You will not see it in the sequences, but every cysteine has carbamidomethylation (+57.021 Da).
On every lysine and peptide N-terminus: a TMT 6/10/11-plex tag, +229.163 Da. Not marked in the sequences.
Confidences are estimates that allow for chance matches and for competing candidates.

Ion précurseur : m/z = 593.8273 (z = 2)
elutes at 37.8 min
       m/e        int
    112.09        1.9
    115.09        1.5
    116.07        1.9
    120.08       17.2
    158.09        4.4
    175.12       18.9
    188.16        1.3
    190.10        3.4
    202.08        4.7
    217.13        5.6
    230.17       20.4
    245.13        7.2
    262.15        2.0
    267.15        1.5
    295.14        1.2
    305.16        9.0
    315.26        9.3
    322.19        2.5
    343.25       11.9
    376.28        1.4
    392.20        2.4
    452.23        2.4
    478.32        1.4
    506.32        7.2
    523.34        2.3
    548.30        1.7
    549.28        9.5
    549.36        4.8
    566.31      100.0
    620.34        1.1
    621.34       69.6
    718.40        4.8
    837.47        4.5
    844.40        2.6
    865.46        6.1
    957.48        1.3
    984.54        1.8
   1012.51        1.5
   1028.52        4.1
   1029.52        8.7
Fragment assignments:
  175.12 y1
  322.19 y2
  566.31 y4
  844.40 y6
  343.25 b1
  506.32 b2
  621.34 b3
  718.40 b4
  865.46 b5
  158.09 y1-NH3
  305.16 y2-NH3
  452.23 y3-NH3
  548.30 y4-H2O
  549.28 y4-NH3
  315.26 a1
  478.32 a2
  837.47 a5
  217.13 int. PF-CO
  245.13 int. PF
  267.15 int. FF-CO
  295.14 int. FF
  392.20 int. PFF
  112.09 imm R-NH3
  120.08 imm F
  230.17 cleaved tag
Match: IYDPFFR
Certainty: near certain
Modified residues: only the fixed ones | Elemental formula: C56[13C]4H84N11[15N]O13 | Backbone bonds with an ion: 6 of 6 | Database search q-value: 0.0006 | Measured neutral mass: 1185.640 Da | Residues whose order the peaks leave open: none

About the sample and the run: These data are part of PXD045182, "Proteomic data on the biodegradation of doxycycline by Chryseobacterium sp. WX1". Taxon: Chryseobacterium sp. P567. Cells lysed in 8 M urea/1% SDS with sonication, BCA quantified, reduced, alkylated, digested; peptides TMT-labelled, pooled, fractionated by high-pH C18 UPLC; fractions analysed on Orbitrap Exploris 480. Experimental condition: strain: WX1; material: cells; time: 24 h; medium: doxycycline degradation medium. Proteins were digested with trypsin. Fragment spectra were generated by HCD and measured on Orbitrap Exploris 480.